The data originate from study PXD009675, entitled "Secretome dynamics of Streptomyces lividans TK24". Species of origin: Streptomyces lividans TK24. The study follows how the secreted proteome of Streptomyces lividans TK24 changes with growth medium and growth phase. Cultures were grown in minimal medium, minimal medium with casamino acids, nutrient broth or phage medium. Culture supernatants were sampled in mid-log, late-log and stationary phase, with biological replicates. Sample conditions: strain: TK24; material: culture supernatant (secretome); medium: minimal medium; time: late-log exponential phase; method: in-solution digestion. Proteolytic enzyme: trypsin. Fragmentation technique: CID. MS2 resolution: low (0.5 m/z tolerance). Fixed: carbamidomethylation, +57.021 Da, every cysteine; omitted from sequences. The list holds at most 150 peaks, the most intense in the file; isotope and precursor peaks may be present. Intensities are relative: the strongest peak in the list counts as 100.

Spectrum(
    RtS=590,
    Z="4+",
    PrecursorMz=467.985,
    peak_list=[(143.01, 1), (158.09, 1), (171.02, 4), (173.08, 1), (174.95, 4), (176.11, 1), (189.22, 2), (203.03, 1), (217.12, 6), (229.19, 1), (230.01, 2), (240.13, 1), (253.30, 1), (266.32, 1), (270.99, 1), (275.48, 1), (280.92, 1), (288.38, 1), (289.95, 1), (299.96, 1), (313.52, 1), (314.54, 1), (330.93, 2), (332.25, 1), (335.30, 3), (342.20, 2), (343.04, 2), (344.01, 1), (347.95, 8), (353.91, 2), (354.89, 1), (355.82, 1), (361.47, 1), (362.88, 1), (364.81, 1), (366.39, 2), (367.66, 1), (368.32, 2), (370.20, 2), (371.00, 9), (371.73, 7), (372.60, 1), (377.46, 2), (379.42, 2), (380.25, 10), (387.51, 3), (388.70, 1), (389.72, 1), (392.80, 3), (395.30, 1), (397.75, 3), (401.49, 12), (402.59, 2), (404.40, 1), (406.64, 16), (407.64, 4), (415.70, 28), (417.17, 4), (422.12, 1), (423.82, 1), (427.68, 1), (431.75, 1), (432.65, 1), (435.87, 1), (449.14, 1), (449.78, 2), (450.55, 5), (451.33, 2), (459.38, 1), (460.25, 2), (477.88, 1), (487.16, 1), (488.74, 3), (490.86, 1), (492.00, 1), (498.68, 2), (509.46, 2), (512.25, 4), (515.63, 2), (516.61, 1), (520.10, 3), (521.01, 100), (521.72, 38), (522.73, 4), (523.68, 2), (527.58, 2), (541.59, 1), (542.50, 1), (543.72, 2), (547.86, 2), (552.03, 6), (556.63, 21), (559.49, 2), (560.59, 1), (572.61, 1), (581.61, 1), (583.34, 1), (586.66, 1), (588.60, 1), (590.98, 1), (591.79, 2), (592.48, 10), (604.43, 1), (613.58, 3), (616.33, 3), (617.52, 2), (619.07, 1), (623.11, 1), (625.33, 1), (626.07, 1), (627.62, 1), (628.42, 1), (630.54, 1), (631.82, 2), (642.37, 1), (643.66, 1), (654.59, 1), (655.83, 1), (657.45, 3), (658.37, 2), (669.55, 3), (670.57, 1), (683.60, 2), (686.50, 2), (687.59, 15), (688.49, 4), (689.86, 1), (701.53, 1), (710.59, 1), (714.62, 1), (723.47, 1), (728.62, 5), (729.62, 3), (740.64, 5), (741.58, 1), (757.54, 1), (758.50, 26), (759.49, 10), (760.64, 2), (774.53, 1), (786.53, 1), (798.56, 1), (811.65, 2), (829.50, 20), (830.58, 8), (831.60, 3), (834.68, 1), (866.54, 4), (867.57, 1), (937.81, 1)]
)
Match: TDDRAGAAAPTAQQKPDR, 99%
Modifications: none | Chemical formula: C75H125N27O29 | Calculated mass: 1867.9137 Da | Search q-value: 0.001 | Species: Streptomyces lividans | Observed mass: 1867.911 Da
Fragment matches: 521.01 is y9++, 521.72 is b16-H2O+++ or b16-NH3+++, 758.50 is b8, 556.63 is y10++, 829.50 is b9, 406.64 is b9-H2O++ or b9-NH3++, 687.59 is b7, 759.49 is b8 13C, 347.95 is y9+++, 830.58 is b9 13C, 217.12 is b2, 688.49 is b7 13C, 616.33 is b6, 559.49 is b5, 189.22 is a2, 560.59 is b5 13C